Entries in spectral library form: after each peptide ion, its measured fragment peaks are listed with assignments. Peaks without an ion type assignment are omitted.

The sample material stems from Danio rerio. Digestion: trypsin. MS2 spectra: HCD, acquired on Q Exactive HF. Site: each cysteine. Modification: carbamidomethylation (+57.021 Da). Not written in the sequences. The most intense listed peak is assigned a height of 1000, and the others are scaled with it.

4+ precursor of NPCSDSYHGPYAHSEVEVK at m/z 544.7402
[110.072, 1000] imm. H,[129.103, 548] y1-H2O,[130.087, 429] y1-NH3,[133.043, 142] imm. C(cam)
[136.076, 240] imm. Y,[147.113, 558] y1,[195.075, 133] b2-NH3,[246.182, 756] y2
[451.559, 190] y12+++,[474.296, 130] y4,[516.232, 437] y18++++,[516.482, 373] y18++++ 13C
[534.923, 126] y14+++,[579.797, 170] y10++,[580.296, 238] y10++ 13C,[602.279, 237] y16+++
[608.306, 493] y11++,[676.836, 189] y12++,[690.369, 457] y6
Match confidence: high